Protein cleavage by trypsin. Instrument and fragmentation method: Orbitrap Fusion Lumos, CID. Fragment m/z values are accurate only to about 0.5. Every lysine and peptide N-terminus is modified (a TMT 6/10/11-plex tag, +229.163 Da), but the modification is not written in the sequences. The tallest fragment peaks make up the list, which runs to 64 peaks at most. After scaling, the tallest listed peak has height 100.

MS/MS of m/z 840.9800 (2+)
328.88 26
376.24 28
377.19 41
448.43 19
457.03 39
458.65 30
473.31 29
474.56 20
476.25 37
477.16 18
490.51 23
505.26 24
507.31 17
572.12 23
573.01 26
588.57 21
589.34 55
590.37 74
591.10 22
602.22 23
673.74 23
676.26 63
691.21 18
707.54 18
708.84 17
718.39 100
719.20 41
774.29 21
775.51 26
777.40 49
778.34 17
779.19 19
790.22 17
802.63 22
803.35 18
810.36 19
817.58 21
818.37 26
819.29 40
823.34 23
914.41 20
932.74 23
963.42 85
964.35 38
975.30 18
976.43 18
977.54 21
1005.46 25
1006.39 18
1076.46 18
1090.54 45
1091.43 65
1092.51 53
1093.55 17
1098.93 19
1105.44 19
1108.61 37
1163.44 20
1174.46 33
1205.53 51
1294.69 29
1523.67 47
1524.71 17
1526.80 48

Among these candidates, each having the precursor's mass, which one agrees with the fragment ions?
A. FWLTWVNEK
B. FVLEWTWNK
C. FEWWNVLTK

Choice B (FVLEWTWNK).

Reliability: almost certain, 99%
Fragment annotation:
376.24,y1+
676.26,y3+
777.40,y4+
963.42,y5+
1092.51,y6+
1205.53,y7+
377.19,b1+
476.25,b2+
589.34,b3+
718.39,b4+
1005.46,b6+
977.54,a6+
473.31,y2-NH3+ or y5-H2O++
719.20,b4+ isotope
778.34,y4+ isotope
964.35,y5+ isotope
1006.39,b6+ isotope
1093.55,y6+ isotope